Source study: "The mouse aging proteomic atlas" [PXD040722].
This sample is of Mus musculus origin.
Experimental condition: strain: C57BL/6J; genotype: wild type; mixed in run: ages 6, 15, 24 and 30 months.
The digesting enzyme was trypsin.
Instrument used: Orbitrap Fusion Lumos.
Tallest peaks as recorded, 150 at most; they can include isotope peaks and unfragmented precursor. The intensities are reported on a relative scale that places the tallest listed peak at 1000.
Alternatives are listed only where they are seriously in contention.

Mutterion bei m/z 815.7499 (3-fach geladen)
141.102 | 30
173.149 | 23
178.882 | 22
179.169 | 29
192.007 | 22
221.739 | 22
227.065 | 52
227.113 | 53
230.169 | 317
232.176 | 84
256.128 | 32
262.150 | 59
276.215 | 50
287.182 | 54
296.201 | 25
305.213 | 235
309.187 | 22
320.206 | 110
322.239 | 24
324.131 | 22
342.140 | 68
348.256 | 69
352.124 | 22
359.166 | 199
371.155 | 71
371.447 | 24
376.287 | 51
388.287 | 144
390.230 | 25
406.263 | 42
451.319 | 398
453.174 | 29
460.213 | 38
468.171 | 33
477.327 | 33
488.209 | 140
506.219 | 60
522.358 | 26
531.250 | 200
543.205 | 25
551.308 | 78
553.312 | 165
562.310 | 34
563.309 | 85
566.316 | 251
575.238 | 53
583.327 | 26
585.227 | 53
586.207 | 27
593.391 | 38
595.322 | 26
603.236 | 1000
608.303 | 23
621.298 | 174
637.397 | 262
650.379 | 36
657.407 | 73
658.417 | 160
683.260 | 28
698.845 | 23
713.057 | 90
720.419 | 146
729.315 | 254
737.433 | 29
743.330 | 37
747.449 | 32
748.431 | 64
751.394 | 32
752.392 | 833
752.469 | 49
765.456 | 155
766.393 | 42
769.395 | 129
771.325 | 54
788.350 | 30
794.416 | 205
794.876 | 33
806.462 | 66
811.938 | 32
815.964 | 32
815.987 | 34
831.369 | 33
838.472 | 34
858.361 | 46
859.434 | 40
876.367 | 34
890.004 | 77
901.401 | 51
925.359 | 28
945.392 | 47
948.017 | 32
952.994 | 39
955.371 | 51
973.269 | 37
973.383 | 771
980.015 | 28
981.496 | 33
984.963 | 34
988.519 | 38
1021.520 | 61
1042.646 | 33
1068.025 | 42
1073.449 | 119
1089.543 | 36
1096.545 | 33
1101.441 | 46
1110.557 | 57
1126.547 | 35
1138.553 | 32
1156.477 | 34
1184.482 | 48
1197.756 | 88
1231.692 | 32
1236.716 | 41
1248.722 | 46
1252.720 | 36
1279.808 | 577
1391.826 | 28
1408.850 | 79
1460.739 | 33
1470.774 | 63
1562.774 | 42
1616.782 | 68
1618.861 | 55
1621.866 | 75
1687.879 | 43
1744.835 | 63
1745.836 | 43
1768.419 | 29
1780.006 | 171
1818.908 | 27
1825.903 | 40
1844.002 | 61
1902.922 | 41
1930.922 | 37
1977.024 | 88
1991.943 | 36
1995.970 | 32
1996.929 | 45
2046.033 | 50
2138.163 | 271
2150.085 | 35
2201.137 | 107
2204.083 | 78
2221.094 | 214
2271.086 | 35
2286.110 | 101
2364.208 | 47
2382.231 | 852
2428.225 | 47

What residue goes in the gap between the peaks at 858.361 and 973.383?
Difference 115.022, in line with aspartate (D) (residue mass 115.027).

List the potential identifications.
(+42.01)-SDSRDPASDQM(+15.99)K(+304.21)QWK(+304.21)
Assignment confidence: 99%

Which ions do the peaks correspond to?
b2-H2O	227.065
internal PAS	256.128
whole tag	305.213
internal DSR	359.166
internal DPAS	371.155
y1	451.319
a4	460.213
b4	488.209
a5	575.238
b5-H2O	585.227
b5-NH3	586.207
b5	603.236
y2	637.397
b6-NH3	683.260
a7	743.330
y3-H2O	747.449
y3-NH3	748.431
y3	765.456
b7	771.325
parent-CH4SO+++	794.416
b8	858.361
a9	945.392
b9-H2O	955.371
b9	973.383
a10	1073.449
b10	1101.441
b11-CH4SO	1184.482
y4	1197.756
y6-CH4SO	1408.850
b12-CH4SO	1616.782
b13-CH4SO	1744.835
b13-CH4SO isotope	1745.836
b14-CH4SO	1930.922

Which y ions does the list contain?
y1, y2, y3 and y4.

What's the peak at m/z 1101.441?
That peak, m/z 1101.441, is b10: the first 10 residues (SDSRDPASDQ), charge 1+.

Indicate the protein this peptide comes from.
Catalase (Cat, P24270), residues 2 to 16.